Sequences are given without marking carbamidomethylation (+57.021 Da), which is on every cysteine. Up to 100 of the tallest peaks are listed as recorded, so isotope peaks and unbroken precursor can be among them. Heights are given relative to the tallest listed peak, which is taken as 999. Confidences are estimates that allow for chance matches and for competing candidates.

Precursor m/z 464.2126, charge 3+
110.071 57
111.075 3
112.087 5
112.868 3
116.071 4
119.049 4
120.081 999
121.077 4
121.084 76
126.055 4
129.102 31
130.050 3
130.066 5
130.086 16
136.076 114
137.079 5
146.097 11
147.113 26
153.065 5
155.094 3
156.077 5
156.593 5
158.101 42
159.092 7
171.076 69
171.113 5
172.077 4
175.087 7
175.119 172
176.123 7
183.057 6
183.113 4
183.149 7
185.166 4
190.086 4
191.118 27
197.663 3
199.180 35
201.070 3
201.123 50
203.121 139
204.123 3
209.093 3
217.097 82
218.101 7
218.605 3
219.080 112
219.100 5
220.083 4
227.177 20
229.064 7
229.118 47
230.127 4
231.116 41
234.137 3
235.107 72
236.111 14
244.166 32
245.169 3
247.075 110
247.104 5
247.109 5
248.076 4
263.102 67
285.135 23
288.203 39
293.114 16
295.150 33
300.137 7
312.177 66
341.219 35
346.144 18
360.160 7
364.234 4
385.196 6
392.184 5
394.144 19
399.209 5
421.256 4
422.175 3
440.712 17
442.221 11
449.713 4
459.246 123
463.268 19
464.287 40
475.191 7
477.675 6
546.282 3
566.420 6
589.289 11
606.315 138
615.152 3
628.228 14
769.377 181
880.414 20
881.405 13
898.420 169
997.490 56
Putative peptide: FDMVEYFFHR - high
Modified residues: none | Mass error: -1.2 ppm | Explained intensity: 81% | Neutral mass: 1389.616 Da | Cleavage: one end was not made by the enzyme | Order not shown by the fragments: F1-D2
Explained peaks: 110.071 H immonium, 111.075 H immonium isotope, 112.087 R-17 immonium, 120.081 F immonium, 121.084 F immonium isotope, 136.076 Y immonium, 137.079 Y immonium isotope, 156.593 y2(2+), 175.119 y1, 176.123 y1 isotope, 201.123 int. VE-28, 203.121 int. MV-28, 204.123 int. MV-28 isotope, 219.080 int. DM-28, 220.083 int. DM-28 isotope, 229.118 int. VE, 230.127 y3(2+), 231.116 int. MV, 235.107 a2, 236.111 a2 isotope, 247.075 int. DM, 248.076 int. DM isotope, 263.102 b2, 285.135 int. FH, 293.114 int. EY, 295.150 y2-17, 312.177 y2, 346.144 int. DMV, 360.160 int. MVE, 385.196 y5(2+), 392.184 int. VEY, 394.144 b3, 440.712 y6-18(2+), 442.221 y3-17, 449.713 y6(2+), 459.246 y3, 589.289 y4-17, 606.315 y4, 769.377 y5, 880.414 y6-18, 898.420 y6, 997.490 y7

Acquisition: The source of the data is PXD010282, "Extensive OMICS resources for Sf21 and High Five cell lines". Organisms in this study: Spodoptera frugiperda and Trichoplusia ni. Experimental condition: strain: Sf21; material: cells; extract: tryptic peptides, high pH reversed-phase prefractionated; method: MaxQuant Andromeda peak list, HCD FTMS. The digesting enzyme was trypsin. Fragment peaks have been charge-reduced to 1+ wherever their charge could be determined.